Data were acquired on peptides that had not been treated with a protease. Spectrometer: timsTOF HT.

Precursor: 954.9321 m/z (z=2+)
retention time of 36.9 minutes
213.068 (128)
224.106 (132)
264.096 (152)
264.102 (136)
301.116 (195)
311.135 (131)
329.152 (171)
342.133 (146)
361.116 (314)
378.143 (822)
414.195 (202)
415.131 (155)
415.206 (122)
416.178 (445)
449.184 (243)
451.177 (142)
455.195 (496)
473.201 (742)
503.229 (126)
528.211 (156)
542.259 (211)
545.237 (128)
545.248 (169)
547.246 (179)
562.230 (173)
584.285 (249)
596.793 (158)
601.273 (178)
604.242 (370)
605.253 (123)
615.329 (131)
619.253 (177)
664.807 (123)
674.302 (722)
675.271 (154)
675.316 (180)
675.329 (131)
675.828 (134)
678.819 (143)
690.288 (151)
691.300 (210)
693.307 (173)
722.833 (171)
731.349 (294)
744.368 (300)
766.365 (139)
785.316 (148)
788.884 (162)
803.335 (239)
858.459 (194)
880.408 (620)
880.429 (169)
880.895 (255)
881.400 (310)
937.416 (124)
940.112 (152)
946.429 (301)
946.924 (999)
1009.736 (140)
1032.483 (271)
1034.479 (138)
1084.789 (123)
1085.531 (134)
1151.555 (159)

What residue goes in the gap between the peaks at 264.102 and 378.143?
Observed difference: 114.041. Matching residue: asparagine (N). Residue mass: 114.043.

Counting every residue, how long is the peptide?
Residues: 18.

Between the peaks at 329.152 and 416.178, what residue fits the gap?
Observed 87.026, residue mass 87.032, matched to serine (S).

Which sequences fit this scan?
(ac)-AASGSGMAQKTWELANNM
Estimated confidence: confident, 99%

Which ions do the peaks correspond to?
264.102 y_2
311.135 b_4-H2O
329.152 b_4
361.116 y_3-NH3
378.143 y_3
416.178 b_5
449.184 y_4
455.195 b_6-H2O
473.201 b_6
545.237 y_5-NH3
545.248 y_9-NH3^2
601.273 b_12-NH3^2
604.242 b_7
674.302 b_13^2
675.271 b_8
691.300 y_6
766.365 b_15^2
785.316 b_9-H2O
803.335 b_9
880.408 b_17^2
946.429 precursor-NH3^2
1032.483 b_11

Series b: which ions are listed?
b4, b5, b6, b7, b8, b9, b11, b13, b15 and b17.